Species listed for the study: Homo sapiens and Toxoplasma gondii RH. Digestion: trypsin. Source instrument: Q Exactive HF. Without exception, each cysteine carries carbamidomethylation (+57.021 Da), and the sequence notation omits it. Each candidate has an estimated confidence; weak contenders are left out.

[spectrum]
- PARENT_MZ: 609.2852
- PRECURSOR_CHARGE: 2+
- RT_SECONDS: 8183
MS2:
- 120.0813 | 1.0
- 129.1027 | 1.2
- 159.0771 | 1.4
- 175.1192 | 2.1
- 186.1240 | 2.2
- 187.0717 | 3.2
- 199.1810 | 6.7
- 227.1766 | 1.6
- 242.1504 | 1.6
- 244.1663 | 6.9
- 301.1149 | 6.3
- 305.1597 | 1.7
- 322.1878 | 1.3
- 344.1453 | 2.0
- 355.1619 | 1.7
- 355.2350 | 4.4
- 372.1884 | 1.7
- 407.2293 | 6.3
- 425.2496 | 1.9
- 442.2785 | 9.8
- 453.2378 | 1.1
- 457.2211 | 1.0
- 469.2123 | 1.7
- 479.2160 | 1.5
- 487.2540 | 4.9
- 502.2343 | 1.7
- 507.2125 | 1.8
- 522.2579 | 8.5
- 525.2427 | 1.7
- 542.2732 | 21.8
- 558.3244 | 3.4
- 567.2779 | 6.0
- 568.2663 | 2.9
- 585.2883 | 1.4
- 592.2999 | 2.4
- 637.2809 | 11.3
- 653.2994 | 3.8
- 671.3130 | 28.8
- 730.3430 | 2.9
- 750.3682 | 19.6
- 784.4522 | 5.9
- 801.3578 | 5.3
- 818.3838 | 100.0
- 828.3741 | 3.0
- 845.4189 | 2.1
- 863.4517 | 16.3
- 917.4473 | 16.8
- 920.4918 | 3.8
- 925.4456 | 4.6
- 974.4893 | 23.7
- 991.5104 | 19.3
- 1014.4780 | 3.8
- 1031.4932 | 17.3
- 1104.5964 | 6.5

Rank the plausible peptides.
GENVFEGYFR
Conf.: very high

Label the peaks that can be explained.
- 120.0813: imm(F)
- 159.0771: a2
- 175.1192: y1
- 187.0717: b2
- 301.1149: b3
- 305.1597: y2-NH3
- 322.1878: y2
- 525.2427: y4-NH3
- 542.2732: y4
- 653.2994: y5-H2O
- 671.3130: y5
- 801.3578: y6-NH3
- 818.3838: y6
- 917.4473: y7
- 1014.4780: y8-NH3
- 1031.4932: y8